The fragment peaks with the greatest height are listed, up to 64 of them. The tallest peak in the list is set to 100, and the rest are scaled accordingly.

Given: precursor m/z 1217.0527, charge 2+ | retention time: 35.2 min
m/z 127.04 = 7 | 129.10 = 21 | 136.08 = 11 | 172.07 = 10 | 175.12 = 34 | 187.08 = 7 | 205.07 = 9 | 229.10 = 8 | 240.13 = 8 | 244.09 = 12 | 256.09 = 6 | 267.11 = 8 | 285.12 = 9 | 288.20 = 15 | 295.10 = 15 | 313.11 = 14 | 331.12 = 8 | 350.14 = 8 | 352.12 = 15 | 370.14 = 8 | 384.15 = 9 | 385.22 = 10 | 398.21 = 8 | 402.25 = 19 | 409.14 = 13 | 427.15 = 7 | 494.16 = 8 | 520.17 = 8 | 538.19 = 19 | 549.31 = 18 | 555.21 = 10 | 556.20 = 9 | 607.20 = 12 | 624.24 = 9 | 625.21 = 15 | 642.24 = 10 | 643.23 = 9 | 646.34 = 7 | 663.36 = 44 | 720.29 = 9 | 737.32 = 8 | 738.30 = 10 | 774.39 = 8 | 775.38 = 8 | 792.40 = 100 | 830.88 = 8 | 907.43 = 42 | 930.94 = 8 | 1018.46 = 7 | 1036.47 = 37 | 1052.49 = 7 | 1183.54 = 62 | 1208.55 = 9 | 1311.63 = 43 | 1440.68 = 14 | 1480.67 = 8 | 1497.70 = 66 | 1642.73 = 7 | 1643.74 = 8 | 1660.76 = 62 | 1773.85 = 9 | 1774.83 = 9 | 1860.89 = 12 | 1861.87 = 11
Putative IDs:
1) GNGTGGESIYGEKFEDENFNLR - 0.99
Modifications: none
Elemental formula: C104H153N29O39
Theoretical neutral mass: 2432.0880 Da
Error: +1.2 ppm
Bonds covered: 18 of 21
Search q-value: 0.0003
Stretches of unproven order: G1-N2, G5-E7
Interpreted peaks: 175.12 = y1, 288.20 = y2, 402.25 = y3, 549.31 = y4, 663.36 = y5, 792.40 = y6, 907.43 = y7, 1036.47 = y8, 1183.54 = y9, 1311.63 = y10, 1440.68 = y11, 1497.70 = y12, 1660.76 = y13, 830.88 = y13 2+, 1773.85 = y14, 930.94 = y15 2+, 1052.49 = y18 2+, 172.07 = b2, 229.10 = b3, 385.22 = y3-NH3, 774.39 = y6-H2O, 1018.46 = y8-H2O, 1480.67 = y12-NH3, 1643.74 = y13-NH3, 313.11 = b4-NH3, 370.14 = b5-NH3, 427.15 = b6-NH3, 555.21 = b7-H2O, 556.20 = b7-NH3, 642.24 = b8-H2O, 643.23 = b8-NH3, 1208.55 = precursor-NH3 2+, 244.09 = int(EN), 331.12 = int(GGES), 350.14 = int(YGE), 136.08 = Y immonium

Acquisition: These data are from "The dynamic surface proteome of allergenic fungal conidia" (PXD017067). Sample details: organism: Alternaria alternata; material: resting conidia. Peptides were produced with trypsin as the protease. What were the spectra measured on? Q Exactive.